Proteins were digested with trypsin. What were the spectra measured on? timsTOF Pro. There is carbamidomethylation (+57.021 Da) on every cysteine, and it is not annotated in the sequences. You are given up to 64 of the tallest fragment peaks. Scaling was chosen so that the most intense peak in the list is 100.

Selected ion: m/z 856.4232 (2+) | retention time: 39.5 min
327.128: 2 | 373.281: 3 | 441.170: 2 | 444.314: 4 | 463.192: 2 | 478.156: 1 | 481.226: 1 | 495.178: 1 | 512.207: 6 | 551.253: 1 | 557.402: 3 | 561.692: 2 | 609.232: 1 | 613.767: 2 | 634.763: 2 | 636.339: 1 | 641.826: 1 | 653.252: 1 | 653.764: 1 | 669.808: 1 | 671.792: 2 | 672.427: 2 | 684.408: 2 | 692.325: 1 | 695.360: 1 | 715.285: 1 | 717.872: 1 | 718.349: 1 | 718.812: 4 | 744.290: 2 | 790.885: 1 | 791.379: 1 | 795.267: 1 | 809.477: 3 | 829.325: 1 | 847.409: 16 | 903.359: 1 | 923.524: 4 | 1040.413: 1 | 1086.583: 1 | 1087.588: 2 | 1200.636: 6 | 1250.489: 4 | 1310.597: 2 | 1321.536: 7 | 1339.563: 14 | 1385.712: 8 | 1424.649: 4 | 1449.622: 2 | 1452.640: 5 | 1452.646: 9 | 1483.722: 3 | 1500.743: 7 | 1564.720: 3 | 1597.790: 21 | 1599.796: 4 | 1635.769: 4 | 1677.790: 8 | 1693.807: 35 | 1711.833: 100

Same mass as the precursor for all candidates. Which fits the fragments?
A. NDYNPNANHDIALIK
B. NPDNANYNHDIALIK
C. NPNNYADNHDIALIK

Candidate B: NPDNANYNHDIALIK.

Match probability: 0.99
Marked peaks: 327.13 is b3+, 373.28 is y3+, 441.17 is b4+, 444.31 is y4+, 463.19 is int(NANY), 495.18 is b5-NH3+, 512.21 is b5+, 557.40 is y5+, 609.23 is b6-NH3+, 634.76 is b11++, 636.34 is y11++, 672.43 is y6+, 790.89 is y14-NH3++, 809.48 is y7+, 847.41 is prec-H2O++, 903.36 is b8+, 923.52 is y8+, 1040.41 is b9+, 1086.58 is y9+, 1087.59 is y9+ iso1, 1200.64 is y10+, 1321.54 is b12-H2O+, 1339.56 is b12+, 1385.71 is y12+, 1424.65 is a13+, 1452.65 is b13+, 1483.72 is y13-NH3+, 1500.74 is y13+, 1597.79 is y14+, 1711.83 is prec+